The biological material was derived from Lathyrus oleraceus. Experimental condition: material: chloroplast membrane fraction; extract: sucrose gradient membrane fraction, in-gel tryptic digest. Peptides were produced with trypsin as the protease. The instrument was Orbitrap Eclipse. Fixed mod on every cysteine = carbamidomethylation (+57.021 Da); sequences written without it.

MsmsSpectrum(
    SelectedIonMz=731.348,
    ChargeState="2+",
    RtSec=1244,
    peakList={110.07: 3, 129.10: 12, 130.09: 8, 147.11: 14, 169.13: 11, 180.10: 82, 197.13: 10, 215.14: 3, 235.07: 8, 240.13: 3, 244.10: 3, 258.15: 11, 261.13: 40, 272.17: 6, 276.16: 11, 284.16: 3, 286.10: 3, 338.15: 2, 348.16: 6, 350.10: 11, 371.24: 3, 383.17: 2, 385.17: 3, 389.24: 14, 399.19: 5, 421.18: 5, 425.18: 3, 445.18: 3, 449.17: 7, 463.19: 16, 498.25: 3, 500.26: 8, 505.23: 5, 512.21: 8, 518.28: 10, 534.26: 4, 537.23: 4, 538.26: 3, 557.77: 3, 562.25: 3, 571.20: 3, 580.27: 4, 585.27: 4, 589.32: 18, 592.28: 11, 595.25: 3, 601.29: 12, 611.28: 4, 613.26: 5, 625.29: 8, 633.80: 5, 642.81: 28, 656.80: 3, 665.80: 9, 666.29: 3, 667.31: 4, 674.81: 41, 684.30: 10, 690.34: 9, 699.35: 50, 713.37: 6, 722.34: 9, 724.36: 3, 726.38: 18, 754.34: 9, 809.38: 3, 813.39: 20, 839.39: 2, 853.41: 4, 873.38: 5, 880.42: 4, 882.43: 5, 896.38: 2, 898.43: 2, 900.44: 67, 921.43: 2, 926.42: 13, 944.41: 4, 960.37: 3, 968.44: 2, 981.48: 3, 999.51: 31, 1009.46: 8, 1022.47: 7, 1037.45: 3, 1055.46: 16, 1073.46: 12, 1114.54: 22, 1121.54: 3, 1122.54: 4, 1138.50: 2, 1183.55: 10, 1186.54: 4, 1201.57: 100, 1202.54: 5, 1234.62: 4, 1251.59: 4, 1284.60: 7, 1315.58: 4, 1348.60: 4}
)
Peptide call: IM[Oxidation]SDVSSHAELEK [confident, 99%]
Formula: C60H100N16O24S
Explained intensity: 70%
Bonds covered: 11 of 12
Protein match: ATP-dependent Clp protease proteolytic subunit (KIW84_030541, A0A9D5AWC5)
Location: 306-318
Organism: Pisum sativum
Precursor neutral mass: 1460.681 Da
Peak labels:
mz,ion
110.07,immonium H
129.10,y(1)-18
130.09,y(1)-17
147.11,y(1)
197.13,b(2)-64
235.07,internal M[Oxidation]S
258.15,y(2)-18
261.13,b(2)
276.16,y(2)
284.16,b(3)-64
338.15,internal HAE
348.16,b(3)
350.10,internal M[Oxidation]SD
383.17,internal SSHA
389.24,y(3)
399.19,b(4)-64
425.18,internal SHAE
445.18,b(4)-18
449.17,internal M[Oxidation]SDV
463.19,b(4)
498.25,b(5)-64
500.26,y(9)^2+
518.28,y(4)
534.26,a(5)
537.23,b(10)^2+
557.77,y(10)^2+
562.25,b(5)
589.32,y(5)
592.28,y(11)-18^2+
601.29,y(11)^2+
642.81,y(12)-64^2+
665.80,y(12)-18^2+
666.29,y(12)-17^2+
674.81,y(12)^2+
699.35,precursor-64^2+
722.34,precursor-18^2+
726.38,y(6)
809.38,b(8)-64
873.38,b(8)
880.42,b(9)-64
882.43,y(8)-18
900.44,y(8)
944.41,b(9)
999.51,y(9)
1009.46,b(10)-64
1073.46,b(10)
1114.54,y(10)
1122.54,b(11)-64
1183.55,y(11)-18
1186.54,b(11)
1201.57,y(11)
1251.59,b(12)-64
1284.60,y(12)-64
1315.58,b(12)
1348.60,y(12)